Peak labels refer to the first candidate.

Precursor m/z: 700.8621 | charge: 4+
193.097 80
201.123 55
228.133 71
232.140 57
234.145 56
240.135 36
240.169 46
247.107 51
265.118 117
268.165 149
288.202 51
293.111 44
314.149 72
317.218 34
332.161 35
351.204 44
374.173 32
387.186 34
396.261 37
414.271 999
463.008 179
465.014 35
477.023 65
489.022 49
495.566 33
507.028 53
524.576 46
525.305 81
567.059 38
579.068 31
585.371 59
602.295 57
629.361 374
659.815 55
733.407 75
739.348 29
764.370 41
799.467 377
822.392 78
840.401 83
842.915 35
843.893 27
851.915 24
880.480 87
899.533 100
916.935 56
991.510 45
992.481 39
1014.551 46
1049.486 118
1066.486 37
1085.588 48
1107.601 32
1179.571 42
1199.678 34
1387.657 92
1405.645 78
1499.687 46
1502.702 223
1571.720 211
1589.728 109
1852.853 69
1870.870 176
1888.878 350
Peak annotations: 317.218 [y3+ +GLK], 414.271 [y4+ +P], 629.361 [y6+ +SQ], 799.467 [y8+ +VA], 332.161 [b3+ +SPF], 602.295 [b7+], 739.348 [b8+ +H], 840.401 [b9+ +T], 1066.486 [b11+ +PE], 1179.571 [b12+ +L], 1387.657 [b14+ +HA], 1502.702 [b15+ +D], 1589.728 [b16+ +S], 851.915 [b17++ +L], 1888.878 [b19+ +EG], 396.261 [y4-H2O+], 525.305 [y5-NH3+], 314.149 [b3-H2O+], 822.392 [b9-H2O+], 1571.720 [b16-H2O+], 842.915 [b17-H2O++], 1870.870 [b19-H2O+], 992.481 [b20-H2O++], 201.123 [SL internal], 268.165 [PGL internal], 387.186 [ADSL internal]
Candidate sequences: {"SPFGGGVHTPELHADSLEGIVASQPGLK": 0.99}
Modifications: none | Molecular formula: C124H194N34O40 | Theoretical neutral mass: 2799.4192 Da | Intensity explained: 63% | Backbone bonds with an ion: 15 of 27 | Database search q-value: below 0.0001 | Source protein: Pyruvate dehydrogenase E1 component subunit beta (pdhB, A0A0B6ARG6) | Location: 117-144 | Order not shown by the fragments: S1-F3, G4-V7, P10-E11, H13-A14, E18-G19, V21-A22, S23-Q24, G26-K28

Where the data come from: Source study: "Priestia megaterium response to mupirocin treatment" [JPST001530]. Sample organism: Priestia megaterium NBRC 15308 = ATCC 14581. The study examines the expression of two isoleucyl-tRNA synthetase genes (ileS1, constitutive; ileS2, stress-induced and conferring mupirocin resistance) in Priestia megaterium. Cells were grown under control conditions and with mupirocin, and their proteomes were analysed. Recorded for this sample: strain: NBRC 15308 (ATCC 14581). Digestion protease: trypsin. Run on Q Exactive.